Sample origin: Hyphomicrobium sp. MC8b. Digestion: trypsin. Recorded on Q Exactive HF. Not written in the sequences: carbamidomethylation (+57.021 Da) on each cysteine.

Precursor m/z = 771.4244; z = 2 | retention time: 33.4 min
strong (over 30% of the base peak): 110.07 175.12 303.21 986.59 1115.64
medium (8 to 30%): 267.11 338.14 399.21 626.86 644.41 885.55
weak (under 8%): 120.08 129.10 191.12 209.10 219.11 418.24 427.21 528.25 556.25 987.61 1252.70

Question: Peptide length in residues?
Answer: 13 residues.

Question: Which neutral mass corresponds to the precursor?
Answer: Neutral mass: 1540.834 Da; formula: (m/z − 1.00728) × 2.

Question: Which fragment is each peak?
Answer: 110.07 imm H, 120.08 imm F, 175.12 y_1, 191.12 a_2, 209.10 int AH, 219.11 b_2, 267.11 int HE, 303.21 y_2, 338.14 int AHE, 399.21 a_4, 418.24 y_3, 427.21 b_4, 556.25 b_5, 626.86 y_10++, 644.41 y_5, 885.55 y_7, 986.59 y_8, 1115.64 y_9, 1252.70 y_10

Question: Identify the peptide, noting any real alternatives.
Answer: FAAHETQILLDKR
Confidence: high, 99%

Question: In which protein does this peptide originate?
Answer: Peptidyl-dipeptidase Dcp (SAMN04488557_3270, A0A1I7NSJ6, Hyphomicrobium facile), residues 112 to 124.

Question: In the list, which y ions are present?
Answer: y1, y2, y3, y5, y7, y8, y9 and y10.